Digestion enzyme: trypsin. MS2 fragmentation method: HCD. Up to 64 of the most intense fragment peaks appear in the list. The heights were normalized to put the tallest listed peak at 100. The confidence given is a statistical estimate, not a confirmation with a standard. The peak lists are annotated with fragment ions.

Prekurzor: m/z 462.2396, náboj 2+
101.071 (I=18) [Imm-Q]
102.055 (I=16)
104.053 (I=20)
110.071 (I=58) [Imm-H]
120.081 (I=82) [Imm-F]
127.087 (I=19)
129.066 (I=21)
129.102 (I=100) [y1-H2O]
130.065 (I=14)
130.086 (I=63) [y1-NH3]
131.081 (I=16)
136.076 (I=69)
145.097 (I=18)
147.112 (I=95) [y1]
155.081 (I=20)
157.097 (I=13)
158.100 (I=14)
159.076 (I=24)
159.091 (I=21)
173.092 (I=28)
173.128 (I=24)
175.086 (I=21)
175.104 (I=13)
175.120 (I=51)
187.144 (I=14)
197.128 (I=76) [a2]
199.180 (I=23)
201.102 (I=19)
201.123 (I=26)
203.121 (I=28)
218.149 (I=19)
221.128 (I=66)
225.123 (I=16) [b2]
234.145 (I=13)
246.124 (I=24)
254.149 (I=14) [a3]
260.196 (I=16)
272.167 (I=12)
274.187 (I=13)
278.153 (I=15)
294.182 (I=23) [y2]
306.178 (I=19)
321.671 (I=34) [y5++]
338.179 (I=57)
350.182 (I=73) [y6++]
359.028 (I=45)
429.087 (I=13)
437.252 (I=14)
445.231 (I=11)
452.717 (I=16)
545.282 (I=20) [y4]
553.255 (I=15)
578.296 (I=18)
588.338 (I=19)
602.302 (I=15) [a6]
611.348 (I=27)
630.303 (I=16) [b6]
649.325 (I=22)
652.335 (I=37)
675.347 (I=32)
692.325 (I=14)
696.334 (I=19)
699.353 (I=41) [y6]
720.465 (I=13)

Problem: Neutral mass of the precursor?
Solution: The expression (m/z − 1.00728) × 2 evaluates to 922.465 Da.

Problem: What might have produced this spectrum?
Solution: (pyro)-QIGPNHFK (firm)